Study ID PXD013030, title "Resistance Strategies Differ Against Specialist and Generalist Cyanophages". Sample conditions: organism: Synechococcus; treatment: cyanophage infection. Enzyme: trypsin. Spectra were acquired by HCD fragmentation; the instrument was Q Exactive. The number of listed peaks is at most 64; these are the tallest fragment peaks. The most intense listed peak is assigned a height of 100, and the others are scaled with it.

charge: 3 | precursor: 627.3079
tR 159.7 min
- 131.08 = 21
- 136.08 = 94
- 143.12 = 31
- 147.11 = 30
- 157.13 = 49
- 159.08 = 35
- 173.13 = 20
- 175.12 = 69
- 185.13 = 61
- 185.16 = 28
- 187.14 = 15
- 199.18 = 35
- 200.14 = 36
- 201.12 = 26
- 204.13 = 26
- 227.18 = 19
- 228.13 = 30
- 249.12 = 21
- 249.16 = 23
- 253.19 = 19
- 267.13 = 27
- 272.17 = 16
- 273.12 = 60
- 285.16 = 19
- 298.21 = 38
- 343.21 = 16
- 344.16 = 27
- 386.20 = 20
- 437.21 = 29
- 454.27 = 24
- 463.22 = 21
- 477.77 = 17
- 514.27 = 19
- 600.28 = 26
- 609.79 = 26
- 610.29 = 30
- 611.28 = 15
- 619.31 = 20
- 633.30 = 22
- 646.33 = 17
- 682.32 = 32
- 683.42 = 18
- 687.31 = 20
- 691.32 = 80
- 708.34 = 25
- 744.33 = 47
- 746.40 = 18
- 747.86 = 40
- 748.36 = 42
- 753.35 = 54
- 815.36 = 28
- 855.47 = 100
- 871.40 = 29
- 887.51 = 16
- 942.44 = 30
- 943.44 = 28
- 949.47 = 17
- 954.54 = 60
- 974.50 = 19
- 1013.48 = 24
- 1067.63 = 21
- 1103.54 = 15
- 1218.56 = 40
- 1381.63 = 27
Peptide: TGNLLYDEDLLH[+57.0215]YEK (45%); else TGNLLYDEDLLHYE[+57.0215]K (15%); else TGNLLYDEDLLHYEK[+57.0215] (10%)
Annotated peaks under the best match:
- 131.08 = 21 <a2>
- 136.08 = 94 <Imm-Y>
- 143.12 = 31 <?>
- 147.11 = 30 <y1>
- 157.13 = 49 <?>
- 159.08 = 35 <b2>
- 173.13 = 20 <?>
- 175.12 = 69 <?>
- 185.13 = 61 <?>
- 185.16 = 28 <?>
- 187.14 = 15 <?>
- 199.18 = 35 <?>
- 200.14 = 36 <?>
- 201.12 = 26 <?>
- 204.13 = 26 <?>
- 227.18 = 19 <?>
- 228.13 = 30 <?>
- 249.12 = 21 <?>
- 249.16 = 23 <?>
- 253.19 = 19 <?>
- 267.13 = 27 <?>
- 272.17 = 16 <?>
- 273.12 = 60 <b3>
- 285.16 = 19 <internal-GNL>
- 298.21 = 38 <?>
- 343.21 = 16 <?>
- 344.16 = 27 <?>
- 386.20 = 20 <b4>
- 437.21 = 29 <?>
- 454.27 = 24 <?>
- 463.22 = 21 <?>
- 477.77 = 17 <?>
- 514.27 = 19 <?>
- 600.28 = 26 <internal-LH[+57.0215]YE>
- 609.79 = 26 <y9²⁺>
- 610.29 = 30 <y9²⁺+i>
- 611.28 = 15 <?>
- 619.31 = 20 <?>
- 633.30 = 22 <y4>
- 646.33 = 17 <?>
- 682.32 = 32 <y10-H2O²⁺>
- 683.42 = 18 <?>
- 687.31 = 20 <?>
- 691.32 = 80 <y10²⁺>
- 708.34 = 25 <?>
- 744.33 = 47 <?>
- 746.40 = 18 <?>
- 747.86 = 40 <y11²⁺>
- 748.36 = 42 <y11²⁺+i>
- 753.35 = 54 <?>
- 815.36 = 28 <?>
- 855.47 = 100 <?>
- 871.40 = 29 <?>
- 887.51 = 16 <?>
- 942.44 = 30 <?>
- 943.44 = 28 <?>
- 949.47 = 17 <?>
- 954.54 = 60 <?>
- 974.50 = 19 <y7>
- 1013.48 = 24 <?>
- 1067.63 = 21 <?>
- 1103.54 = 15 <y8>
- 1218.56 = 40 <y9>
- 1381.63 = 27 <y10>